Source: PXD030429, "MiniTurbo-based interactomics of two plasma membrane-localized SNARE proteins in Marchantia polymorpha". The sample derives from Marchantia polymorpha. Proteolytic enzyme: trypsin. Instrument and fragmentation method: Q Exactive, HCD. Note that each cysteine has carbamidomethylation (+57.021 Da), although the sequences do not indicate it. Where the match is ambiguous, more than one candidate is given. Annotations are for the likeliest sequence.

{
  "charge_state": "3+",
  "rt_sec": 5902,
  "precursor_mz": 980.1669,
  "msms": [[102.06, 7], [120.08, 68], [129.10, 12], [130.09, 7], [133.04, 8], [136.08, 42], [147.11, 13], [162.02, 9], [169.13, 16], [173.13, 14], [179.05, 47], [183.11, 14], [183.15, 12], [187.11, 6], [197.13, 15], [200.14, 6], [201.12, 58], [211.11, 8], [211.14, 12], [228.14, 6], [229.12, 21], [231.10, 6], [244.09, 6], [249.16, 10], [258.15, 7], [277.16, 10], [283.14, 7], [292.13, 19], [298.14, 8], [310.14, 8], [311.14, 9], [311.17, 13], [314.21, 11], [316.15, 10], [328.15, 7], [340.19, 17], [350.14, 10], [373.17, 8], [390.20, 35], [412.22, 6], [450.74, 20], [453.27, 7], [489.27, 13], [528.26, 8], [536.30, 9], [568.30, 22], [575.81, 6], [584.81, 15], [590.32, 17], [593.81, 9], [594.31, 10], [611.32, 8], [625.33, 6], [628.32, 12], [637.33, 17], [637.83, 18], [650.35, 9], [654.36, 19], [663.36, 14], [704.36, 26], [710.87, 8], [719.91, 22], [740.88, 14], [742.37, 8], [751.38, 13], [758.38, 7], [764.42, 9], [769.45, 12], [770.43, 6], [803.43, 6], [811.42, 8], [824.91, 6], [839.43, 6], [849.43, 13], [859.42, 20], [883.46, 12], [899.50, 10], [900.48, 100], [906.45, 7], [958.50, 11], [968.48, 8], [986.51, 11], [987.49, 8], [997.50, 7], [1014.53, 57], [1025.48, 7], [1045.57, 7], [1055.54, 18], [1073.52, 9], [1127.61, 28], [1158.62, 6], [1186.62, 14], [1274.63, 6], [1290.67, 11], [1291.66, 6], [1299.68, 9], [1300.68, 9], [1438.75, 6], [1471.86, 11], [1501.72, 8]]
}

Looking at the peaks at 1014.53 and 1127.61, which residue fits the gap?
A difference of 113.08 is observed; it matches leucine or isoleucine (L/I), residue mass 113.08.

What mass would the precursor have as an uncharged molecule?
2937.479 Da [(m/z − 1.00728) × 3].

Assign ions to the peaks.
  147.11 y1
  390.20 y3
  489.27 y4
  590.32 y5
  704.36 y6
  803.43 y7
  900.48 y8
  450.74 y8++
  1014.53 y9
  1127.61 y10
  1290.67 y11
  229.12 b2
  839.43 b7
  986.51 b8
  1073.52 b9
  1186.62 b10
  593.81 b10++
  650.35 b11++
  751.38 b13++
  824.91 b14++
  906.45 b15++
  129.10 y1-H2O
  130.09 y1-NH3
  258.15 y2-H2O
  373.17 y3-NH3
  883.46 y8-NH3
  997.50 y9-NH3
  637.33 y11-NH3++
  710.87 y12-NH3++
  211.11 b2-H2O
  968.48 b8-H2O
  528.26 b9-H2O++
  584.81 b10-H2O++
  742.37 b13-H2O++
  102.06 a1
  201.12 a2
  958.50 a8
  1158.62 a10
  169.13 internal-VP-CO
  197.13 internal-VP
  200.14 internal-LN-CO
  228.14 internal-LN
  244.09 internal-NE
  249.16 internal-YL-CO
  277.16 internal-YL
  283.14 internal-FY-CO
  298.14 internal-LSD-H2O
  311.14 internal-FY
  311.17 internal-NPV
  314.21 internal-SLL
  316.15 internal-LSD
  350.14 internal-SDF
  412.22 internal-PVNT
  611.32 internal-PDREL
  120.08 Imm-F
  136.08 Imm-Y
  594.31 b10++ isotope
  637.83 y11-NH3++ isotope

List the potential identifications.
#1 EVPDRELFSLLSDFYLNPVNTVNEK - 99%

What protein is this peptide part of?
Light-independent protochlorophyllide reductase iron-sulfur ATP-binding protein (chlL, P06267), residues 254 to 278.